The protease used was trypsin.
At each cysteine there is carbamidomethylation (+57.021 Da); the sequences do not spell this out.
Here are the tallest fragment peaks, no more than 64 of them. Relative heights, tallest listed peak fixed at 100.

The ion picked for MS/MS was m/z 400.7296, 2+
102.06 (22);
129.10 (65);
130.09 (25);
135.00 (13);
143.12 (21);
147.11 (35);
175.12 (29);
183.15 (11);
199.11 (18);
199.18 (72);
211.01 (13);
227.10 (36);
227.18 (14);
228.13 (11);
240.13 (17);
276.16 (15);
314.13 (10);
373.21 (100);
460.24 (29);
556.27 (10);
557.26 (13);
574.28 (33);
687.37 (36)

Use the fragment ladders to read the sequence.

Precursor (2+) at m/z 400.7296: neutral mass 799.445 Da.

y ladder, starting at 19.018 for water plus a proton, read from the C-terminus:
y1 147.11: +128.09 = K
y2 276.16: +129.05 = E
y3 373.21: +97.05 = P
y4 460.24: +87.03 = S
y5 574.28: +114.04 = N
y6 687.37: +113.09 = L/I
Going from the last y ion to the whole peptide (MH+): 113.08 = L/I

Record: peptide ILNSPEK, matched; mass 799.444 Da, calculated. These steps cannot tell L from I.

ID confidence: 99%
Assigned peaks: immonium E at 102.06 | y1-H2O at 129.10 | y1-NH3 at 130.09 | y1 at 147.11 | internal PE-CO at 199.11 | a2 at 199.18 | internal PE at 227.10 | b2 at 227.18 | internal LN at 228.13 | y2 at 276.16 | internal SPE at 314.13 | y3 at 373.21 | y4 at 460.24 | y5-H2O at 556.27 | y5-NH3 at 557.26 | y5 at 574.28 | y6 at 687.37